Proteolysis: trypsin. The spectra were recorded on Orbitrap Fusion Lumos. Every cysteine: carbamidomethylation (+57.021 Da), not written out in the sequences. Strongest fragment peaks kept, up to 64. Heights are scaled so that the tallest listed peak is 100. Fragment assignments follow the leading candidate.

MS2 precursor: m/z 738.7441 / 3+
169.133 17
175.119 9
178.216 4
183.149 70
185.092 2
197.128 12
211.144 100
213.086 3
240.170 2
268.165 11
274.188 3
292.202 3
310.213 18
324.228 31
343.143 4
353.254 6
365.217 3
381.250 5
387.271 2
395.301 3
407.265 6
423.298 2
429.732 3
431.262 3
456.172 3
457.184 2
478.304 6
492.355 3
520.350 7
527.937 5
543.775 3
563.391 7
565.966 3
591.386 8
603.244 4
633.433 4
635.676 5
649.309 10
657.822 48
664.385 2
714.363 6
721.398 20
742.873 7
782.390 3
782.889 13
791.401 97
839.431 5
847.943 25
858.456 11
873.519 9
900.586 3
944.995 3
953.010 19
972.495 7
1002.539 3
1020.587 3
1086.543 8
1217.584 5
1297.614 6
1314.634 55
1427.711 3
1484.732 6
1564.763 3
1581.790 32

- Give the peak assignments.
  y1 +R at 175.12, y2 +V at 274.19, y3 +I at 387.27, y6 +GNY at 721.40, y7 +H at 858.46, y7(2+) at 429.73, y8 +N at 972.50, y9 +N at 1086.54, y9(2+) at 543.78, y10 +M at 1217.58, y11 +P at 1314.63, y11(2+) at 657.82, y12 +L at 1427.71, y12(2+) at 714.36, y13 +G at 1484.73, y13(2+) at 742.87, y14 +P at 1581.79, y14(2+) at 791.40, y15(2+) +L at 847.94, y17(2+) +PI at 953.01, y17(3+) at 635.68, y18(2+) +V at 1002.54, b2 +IP at 211.14, b3 +V at 310.21, b4 +P at 407.27, b5 +I at 520.35, b6 +L at 633.43, b9 +PGL at 900.59, y11-NH3 at 1297.61, y11-NH3(2+) at 649.31, y14-NH3 at 1564.76, y14-NH3(2+) at 782.89, y15-NH3(2+) at 839.43, b3-H2O at 292.20, a2 at 183.15, a5 at 492.36, PV-CO internal at 169.13, PV internal at 197.13, LPG internal at 268.17, PIL internal at 324.23, PMN internal at 343.14, PGLP internal at 365.22, ILPG internal at 381.25, VPIL internal at 423.30, PMNN internal at 457.18, PILPG internal at 478.30, PILPGL internal at 591.39

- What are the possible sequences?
  IPVPILPGLPMNNHGNYIVR [99%]
Further peaks fit a co-eluting peptide: DPENFPFVVLGNK, charge 2, m/z 738.38; its peaks: b2 at 213.09, y4 at 431.26, b4 at 456.17, b5 at 603.24, y8 at 873.52, y9 at 1020.59